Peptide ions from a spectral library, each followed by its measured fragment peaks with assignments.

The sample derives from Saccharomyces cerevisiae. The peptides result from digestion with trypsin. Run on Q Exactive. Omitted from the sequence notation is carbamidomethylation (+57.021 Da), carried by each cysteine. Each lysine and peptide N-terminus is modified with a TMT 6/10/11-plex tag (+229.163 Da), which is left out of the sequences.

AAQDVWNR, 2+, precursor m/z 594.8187
112.087 (int. 8) "imm. R-NH3"
115.087 (int. 4)
116.071 (int. 6)
136.076 (int. 4)
158.093 (int. 8) "y1-NH3"
159.092 (int. 43) "imm. W"
175.119 (int. 45) "y1"
176.160 (int. 6)
186.153 (int. 4)
188.160 (int. 10)
212.103 (int. 5)
230.171 (int. 77) "whole tag"
255.109 (int. 5)
272.136 (int. 15) "y2-NH3"
273.213 (int. 20) "a1"
289.163 (int. 4) "y2"
301.208 (int. 33) "b1"
315.131 (int. 8) "internal AQD"
331.219 (int. 5)
344.250 (int. 5) "a2"
359.213 (int. 6)
372.245 (int. 12) "b2"
374.261 (int. 6)
376.276 (int. 12)
402.256 (int. 16)
416.262 (int. 8)
424.163 (int. 5)
430.251 (int. 4)
441.189 (int. 7)
458.216 (int. 8) "y3-NH3"
463.309 (int. 9)
475.243 (int. 7) "y3"
500.304 (int. 10) "b3"
531.290 (int. 5)
543.346 (int. 5)
557.284 (int. 4) "y4-NH3"
574.311 (int. 50) "y4"
576.393 (int. 4)
586.307 (int. 5) "precursor-NH3^2"
587.325 (int. 7)
602.309 (int. 12)
613.352 (int. 4)
615.331 (int. 100) "b4"
658.362 (int. 4)
686.405 (int. 5) "a5"
689.338 (int. 5) "y5"
690.436 (int. 4)
714.400 (int. 33) "b5"
773.389 (int. 16)
787.490 (int. 21)
817.397 (int. 4) "y6"
872.484 (int. 4) "a6"
888.434 (int. 13) "y7"
888.536 (int. 6)
900.479 (int. 5) "b6"
959.472 (int. 10)
1013.484 (int. 10)
1016.495 (int. 6)
1030.509 (int. 31)
1030.610 (int. 11)
1031.508 (int. 34)
1031.609 (int. 13)
1033.519 (int. 20)
1033.621 (int. 5)
Reliability: almost certain, 99%

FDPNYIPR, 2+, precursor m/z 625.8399
110.072 (int. 4)
112.087 (int. 4) "imm. R-NH3"
115.087 (int. 3)
120.081 (int. 7) "imm. F"
133.043 (int. 7)
136.076 (int. 37) "imm. Y"
140.082 (int. 6)
158.093 (int. 5) "y1-NH3"
173.150 (int. 4)
175.119 (int. 19) "y1"
176.160 (int. 4)
185.093 (int. 6) "internal DP-CO"
186.153 (int. 4)
188.160 (int. 4)
212.104 (int. 15) "internal PN"
212.140 (int. 3)
213.087 (int. 9) "internal DP"
228.514 (int. 4)
230.171 (int. 53) "whole tag"
246.128 (int. 4)
255.146 (int. 18) "y2-NH3"
272.173 (int. 18) "y2"
274.188 (int. 12)
315.260 (int. 5)
327.131 (int. 3) "internal DPN"
343.255 (int. 8)
349.245 (int. 7) "a1"
360.141 (int. 6)
375.167 (int. 25) "internal PNY"
376.277 (int. 15)
377.240 (int. 12) "b1"
385.257 (int. 4) "y3"
420.282 (int. 6)
444.304 (int. 3)
447.314 (int. 17)
458.282 (int. 9)
460.255 (int. 6)
488.252 (int. 6) "internal PNYI"
492.267 (int. 56) "b2"
506.283 (int. 5)
548.320 (int. 3) "y4"
557.812 (int. 4)
560.398 (int. 5)
573.346 (int. 6)
589.320 (int. 5) "b3"
607.332 (int. 3)
618.312 (int. 5)
675.368 (int. 4) "a4"
687.336 (int. 5)
703.363 (int. 39) "b4"
708.342 (int. 8)
742.392 (int. 3) "y6-NH3"
750.349 (int. 10)
759.416 (int. 100) "y6"
778.343 (int. 7)
838.431 (int. 19) "a5"
863.433 (int. 3)
866.426 (int. 18) "b5"
874.451 (int. 3) "y7"
924.417 (int. 6)
979.512 (int. 3) "b6"
1092.552 (int. 6)
1093.546 (int. 7)
1095.563 (int. 6)
Reliability: almost certain, 99%